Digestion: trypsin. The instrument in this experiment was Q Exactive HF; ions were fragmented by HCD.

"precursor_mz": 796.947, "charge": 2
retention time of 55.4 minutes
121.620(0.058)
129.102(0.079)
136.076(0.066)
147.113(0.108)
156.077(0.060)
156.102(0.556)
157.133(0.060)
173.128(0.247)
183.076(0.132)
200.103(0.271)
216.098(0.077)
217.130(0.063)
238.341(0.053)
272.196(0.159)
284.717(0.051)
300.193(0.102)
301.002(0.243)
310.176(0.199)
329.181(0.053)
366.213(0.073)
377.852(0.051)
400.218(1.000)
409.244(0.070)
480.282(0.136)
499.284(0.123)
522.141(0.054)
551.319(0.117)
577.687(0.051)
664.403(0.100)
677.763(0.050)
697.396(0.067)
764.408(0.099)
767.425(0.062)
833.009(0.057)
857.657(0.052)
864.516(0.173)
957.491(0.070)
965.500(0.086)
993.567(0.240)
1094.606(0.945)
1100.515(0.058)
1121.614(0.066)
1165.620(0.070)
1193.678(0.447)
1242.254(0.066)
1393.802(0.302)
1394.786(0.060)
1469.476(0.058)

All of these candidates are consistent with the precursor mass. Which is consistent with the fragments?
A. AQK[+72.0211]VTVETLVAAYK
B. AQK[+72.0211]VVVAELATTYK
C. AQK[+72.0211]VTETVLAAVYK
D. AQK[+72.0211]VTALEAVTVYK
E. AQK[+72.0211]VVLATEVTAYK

It's C: AQK[+72.0211]VTETVLAAVYK. Match counts for b and y ions: 12 for A, 9 for B, 15 for C, 11 for D and 9 for E.

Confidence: 90%
Peaks accounted for: y1 at 147.113, y2 at 310.176, y3 at 409.244, y4 at 480.282, y5 at 551.319, y6 at 664.403, y8 at 864.516, y9 at 993.567, y10 at 1094.606, y11 at 1193.678, y12 at 1393.802, y12²⁺ at 697.396, b2 at 200.103, b3 at 400.218, b4 at 499.284, y1-H2O at 129.102, b2-NH3 at 183.076, K[+72.0211]V-CO internal at 272.196, K[+72.0211]V internal at 300.193, QK[+72.0211] internal at 329.181, imm. Y at 136.076